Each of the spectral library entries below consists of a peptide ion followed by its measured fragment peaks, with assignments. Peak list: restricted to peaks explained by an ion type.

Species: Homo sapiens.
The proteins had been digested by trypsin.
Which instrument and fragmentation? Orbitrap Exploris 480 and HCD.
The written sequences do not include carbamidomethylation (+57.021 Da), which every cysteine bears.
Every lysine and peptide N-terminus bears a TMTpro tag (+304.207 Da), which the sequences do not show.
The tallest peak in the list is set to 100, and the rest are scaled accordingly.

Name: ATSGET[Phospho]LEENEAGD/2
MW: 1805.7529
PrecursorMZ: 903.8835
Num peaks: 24
173.056 6 y2-H2O
191.067 11 y2
231.098 7 int(EE-CO)
241.082 10 int(EE-H2O)
244.093 37 y3-H2O
259.093 13 int(EE)
305.215 8 intact tag
315.129 10 int(NEA)
348.258 6 a1
373.136 16 y4-H2O
376.251 23 b1
477.299 21 b2
564.331 17 b3
621.356 19 b4
722.401 10 a5
750.394 52 b5
833.433 100 b6-H3PO4
931.406 6 b6
946.516 61 b7-H3PO4
1075.558 39 b8-H3PO4
1173.544 11 b8
1204.603 17 b9-H3PO4
1302.589 11 b9
1318.656 7 b10-H3PO4
Probability correct: 0.99